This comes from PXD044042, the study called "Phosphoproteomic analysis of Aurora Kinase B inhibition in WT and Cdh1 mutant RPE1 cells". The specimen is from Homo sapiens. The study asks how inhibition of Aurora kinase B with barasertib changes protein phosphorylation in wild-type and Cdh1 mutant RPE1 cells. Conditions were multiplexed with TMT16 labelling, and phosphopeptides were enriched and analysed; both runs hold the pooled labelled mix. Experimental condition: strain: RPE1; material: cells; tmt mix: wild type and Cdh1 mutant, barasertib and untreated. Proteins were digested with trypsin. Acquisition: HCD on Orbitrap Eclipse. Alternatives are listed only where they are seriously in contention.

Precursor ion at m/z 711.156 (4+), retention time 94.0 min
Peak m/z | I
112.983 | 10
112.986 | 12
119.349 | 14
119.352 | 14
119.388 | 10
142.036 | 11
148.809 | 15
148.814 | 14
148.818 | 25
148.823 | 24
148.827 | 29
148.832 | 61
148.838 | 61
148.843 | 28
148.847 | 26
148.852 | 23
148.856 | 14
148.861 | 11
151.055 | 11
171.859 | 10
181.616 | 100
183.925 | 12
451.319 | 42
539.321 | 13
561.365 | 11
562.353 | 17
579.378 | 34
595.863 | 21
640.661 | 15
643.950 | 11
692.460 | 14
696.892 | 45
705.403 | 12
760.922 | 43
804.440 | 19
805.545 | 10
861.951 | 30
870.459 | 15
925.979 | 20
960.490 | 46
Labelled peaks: y1 = 451.319, b6 2+ = 539.321, y2-H2O = 561.365, y2-NH3 = 562.353, y2 = 579.378, b7 2+ = 595.863, y3 = 692.460, b9 2+ = 696.892, b3-H2O = 705.403, b10 2+ = 760.922, b11 2+ = 804.440, y4 = 805.545, b12 2+ = 861.951, b13 2+ = 925.979, b14-H2O 2+ = 960.490
Proposed sequence: (+304.21)-DRFIQLLSDQSDQSVLIQK(+304.21)
Confidence in the match: confident, 99%
Lower-ranked matches: none in contention
Calculated monoisotopic mass: 2840.5893 Da | Bond coverage: 11 of 18 | Measured neutral mass: 2840.595 Da | Order taken from the database: D1-L6, S8-D9, S14-V15